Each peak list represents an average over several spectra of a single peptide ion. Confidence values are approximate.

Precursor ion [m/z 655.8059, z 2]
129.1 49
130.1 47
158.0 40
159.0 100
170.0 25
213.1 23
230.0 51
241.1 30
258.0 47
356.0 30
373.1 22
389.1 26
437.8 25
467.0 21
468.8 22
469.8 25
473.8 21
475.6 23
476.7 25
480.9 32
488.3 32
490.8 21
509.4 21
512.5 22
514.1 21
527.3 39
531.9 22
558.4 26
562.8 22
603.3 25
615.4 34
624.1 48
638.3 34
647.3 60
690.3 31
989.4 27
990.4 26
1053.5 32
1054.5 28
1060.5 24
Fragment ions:
230.0	a2
129.1	y1-18
258.0	b2
527.3	y9^2
1053.5	y9
488.3	y4
690.3	y6
389.1	y3
469.8	y8^2
603.3	y5
562.8	y10^2
373.1	b3
Likeliest peptide: WADTM[Oxidation]SDVNKK 0.99
Modified residues: oxidation on M5
Molecular formula: C55H87N15O20S
Calculated mass: 1309.5973 Da
Matched intensity: 31%
Stretches of unproven order: T4-M5, N9-K11

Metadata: The sample material stems from Zea mays. How were the ions fragmented? By HCD. MS2 resolution: low (0.5 m/z tolerance).